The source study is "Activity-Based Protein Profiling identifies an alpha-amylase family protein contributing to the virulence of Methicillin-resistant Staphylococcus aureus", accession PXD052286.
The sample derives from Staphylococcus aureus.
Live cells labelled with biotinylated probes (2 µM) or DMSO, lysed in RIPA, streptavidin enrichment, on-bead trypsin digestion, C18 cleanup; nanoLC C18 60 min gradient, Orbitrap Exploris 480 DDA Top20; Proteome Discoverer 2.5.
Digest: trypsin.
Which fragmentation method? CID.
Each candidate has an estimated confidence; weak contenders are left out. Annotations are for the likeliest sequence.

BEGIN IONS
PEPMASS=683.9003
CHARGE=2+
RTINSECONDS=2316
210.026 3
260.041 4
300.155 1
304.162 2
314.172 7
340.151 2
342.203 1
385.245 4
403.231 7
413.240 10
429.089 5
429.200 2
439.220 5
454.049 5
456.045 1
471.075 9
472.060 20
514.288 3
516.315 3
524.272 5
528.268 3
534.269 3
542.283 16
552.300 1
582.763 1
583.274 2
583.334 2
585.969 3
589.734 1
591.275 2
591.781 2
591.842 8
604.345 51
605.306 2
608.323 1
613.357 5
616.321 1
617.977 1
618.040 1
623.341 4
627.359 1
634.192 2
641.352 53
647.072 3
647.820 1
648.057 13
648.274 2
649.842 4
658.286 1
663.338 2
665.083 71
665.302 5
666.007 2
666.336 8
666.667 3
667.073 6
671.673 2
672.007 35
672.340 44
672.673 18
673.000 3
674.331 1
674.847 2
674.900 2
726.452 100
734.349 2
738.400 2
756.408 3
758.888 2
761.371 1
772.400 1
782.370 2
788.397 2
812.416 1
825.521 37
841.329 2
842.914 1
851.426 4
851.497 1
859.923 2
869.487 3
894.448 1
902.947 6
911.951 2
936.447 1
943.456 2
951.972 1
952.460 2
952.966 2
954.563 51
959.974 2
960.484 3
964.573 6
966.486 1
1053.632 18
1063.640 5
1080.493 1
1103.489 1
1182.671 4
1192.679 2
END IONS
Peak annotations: 304.16 (y2 +ER), 403.23 (y3 +V), 516.32 (y4 +I), 726.45 (y6 +PI), 825.52 (y7 +V), 954.56 (y8 +E), 1053.63 (y9 +V), 1182.67 (y10 +E), 591.84 (y10²⁺), 627.36 (y11²⁺ +A), 314.17 (b3 +LAE), 413.24 (b4 +V), 542.28 (b5 +E), 641.35 (b6 +V), 738.40 (b7 +P), 964.57 (b9 +II), 1063.64 (b10 +V), 1192.68 (b11 +E), 524.27 (b5-H2O), 623.34 (b6-H2O), 385.25 (a4), 514.29 (a5), 613.36 (a6), 674.90 (p-H2O²⁺), 300.16 (internal AEV), 342.20 (internal IVE), 429.20 (internal AEVE)
Assignment: LAEVEVPIIVER
Reliability: high, 99%
Not ruled out: none
Modifications: none
Formula: C62H107N15O19
Mass error: -0.5 ppm
Bonds covered: 11 of 11
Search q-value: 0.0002
Protein: Lipid II isoglutaminyl synthase (glutamine-hydrolyzing) subunit MurT (murT, A0A0H3JUU7)
Stretches of unproven order: none